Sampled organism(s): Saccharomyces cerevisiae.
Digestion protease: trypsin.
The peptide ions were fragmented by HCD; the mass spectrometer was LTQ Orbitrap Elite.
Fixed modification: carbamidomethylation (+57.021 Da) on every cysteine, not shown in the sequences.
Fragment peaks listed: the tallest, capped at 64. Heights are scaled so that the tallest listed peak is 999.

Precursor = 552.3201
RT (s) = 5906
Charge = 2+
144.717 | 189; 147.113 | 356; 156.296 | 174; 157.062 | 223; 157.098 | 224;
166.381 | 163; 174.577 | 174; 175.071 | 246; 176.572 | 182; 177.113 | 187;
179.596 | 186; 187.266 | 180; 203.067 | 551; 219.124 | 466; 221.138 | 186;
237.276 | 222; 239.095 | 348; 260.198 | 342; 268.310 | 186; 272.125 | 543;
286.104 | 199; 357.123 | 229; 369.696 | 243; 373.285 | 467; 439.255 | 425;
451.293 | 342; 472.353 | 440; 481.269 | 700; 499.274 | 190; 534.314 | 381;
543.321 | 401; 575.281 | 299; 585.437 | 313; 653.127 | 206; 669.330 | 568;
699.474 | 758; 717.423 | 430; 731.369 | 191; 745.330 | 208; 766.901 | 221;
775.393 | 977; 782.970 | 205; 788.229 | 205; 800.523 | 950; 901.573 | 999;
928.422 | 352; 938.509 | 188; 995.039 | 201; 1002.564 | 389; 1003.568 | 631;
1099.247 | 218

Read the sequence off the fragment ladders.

Given a precursor m/z of 552.3201 and a charge of 2+, the neutral mass equals 1102.626 Da.

y ions in order from the C-terminus, measured from water plus a proton (19.018):
y1 147.113: +128.095 = K
y2 260.198: +113.085 = L/I
y3 373.285: +113.087 = L/I
y4 472.353: +99.068 = V
y5 585.437: +113.084 = L/I
y6 699.474: +114.037 = N
y7 800.523: +101.049 = T
y8 901.573: +101.050 = T
Beyond the last y ion, up to the whole peptide (MH+): 202.06 = possibly A + M, or D + S

Starting from a proton (1.007), the b series reads from the N-terminus:
b2 203.067: +202.060 = possibly A + M, or D + S
b? 731.369: +528.302 = a gap, left open
Step from the final b ion to the whole peptide (MH+ - H2O): 354.25 = a gap, left open

Combined: [gap 202.060]TTNLVLLK. These steps give only the mass of each gap. Leu and Ile weigh the same, so both are written L.

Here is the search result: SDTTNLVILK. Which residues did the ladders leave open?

SD weighs 202.059, for the gap of 202.060.
Its calculated mass is 1102.623 Da, and the precursor gives 1102.626.

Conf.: confident
Ions assigned:
y1: 147.11
a2: 175.07
b2: 203.07
y2: 260.20
b3-H2O: 286.10
y3: 373.29
y8 2+: 451.29
y4: 472.35
prec-H2O 2+: 543.32
y5: 585.44
y6: 699.47
b7: 731.37
y7: 800.52
y8: 901.57